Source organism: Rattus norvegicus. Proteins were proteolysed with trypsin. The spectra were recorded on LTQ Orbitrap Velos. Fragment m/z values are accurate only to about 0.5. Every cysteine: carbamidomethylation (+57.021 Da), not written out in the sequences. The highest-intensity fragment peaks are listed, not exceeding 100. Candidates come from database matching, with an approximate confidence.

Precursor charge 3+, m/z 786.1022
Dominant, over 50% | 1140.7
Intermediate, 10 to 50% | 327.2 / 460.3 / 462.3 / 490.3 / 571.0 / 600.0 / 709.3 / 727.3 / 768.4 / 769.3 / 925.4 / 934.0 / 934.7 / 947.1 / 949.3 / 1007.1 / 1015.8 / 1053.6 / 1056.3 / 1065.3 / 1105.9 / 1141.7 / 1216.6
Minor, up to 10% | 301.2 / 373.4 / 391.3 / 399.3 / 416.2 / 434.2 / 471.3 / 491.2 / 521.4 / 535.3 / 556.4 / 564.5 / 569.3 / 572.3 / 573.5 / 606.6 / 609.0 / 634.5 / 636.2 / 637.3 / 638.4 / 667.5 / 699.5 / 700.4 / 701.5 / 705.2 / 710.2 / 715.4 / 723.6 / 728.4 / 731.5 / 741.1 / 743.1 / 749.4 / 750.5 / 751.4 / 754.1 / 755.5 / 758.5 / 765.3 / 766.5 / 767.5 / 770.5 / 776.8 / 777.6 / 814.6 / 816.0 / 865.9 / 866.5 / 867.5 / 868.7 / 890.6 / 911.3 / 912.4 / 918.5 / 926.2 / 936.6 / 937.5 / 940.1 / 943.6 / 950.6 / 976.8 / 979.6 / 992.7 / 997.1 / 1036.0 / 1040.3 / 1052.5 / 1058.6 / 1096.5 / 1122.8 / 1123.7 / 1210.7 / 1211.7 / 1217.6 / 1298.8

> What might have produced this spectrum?
VQVYPPVGAM[Oxidation]SAPTQLQLSLLK
How sure: firm

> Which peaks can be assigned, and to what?
b(3) (327.2), y(3) (373.4), y(4) (460.3), a(4) (462.3), b(4) (490.3), b(4) M+1 (491.2), y(5)-NH3 (556.4), b(5)-H2O (569.3), y(10)²⁺ (571.0), b(12)-H2O²⁺ (600.0), y(11)²⁺ (606.6), b(12)²⁺ (609.0), y(6) (701.5), y(13)²⁺ (723.6), b(7)-NH3 (766.5), y(7) (814.6), y(18)²⁺ (934.0), b(18)²⁺ (949.3), y(19)²⁺ (1015.8), b(20)-H2O²⁺ (1040.3), y(20)-H2O²⁺ (1056.3), b(10) (1058.6), y(20)²⁺ (1065.3), b(21)²⁺ (1105.9), y(10)-NH3 (1123.7), y(10) (1140.7), y(10) M+1 (1141.7), y(11) (1211.7), b(12) (1216.6), b(12) M+1 (1217.6), y(12) (1298.8)

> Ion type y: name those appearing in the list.
y3, y4, y6, y7, y10, y11, y12, y13, y18, y19 and y20.

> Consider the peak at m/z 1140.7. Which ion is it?
That's y(10) at m/z 1140.7, in other words the last 10 residues (PTQLQLSLLK), charge 1+.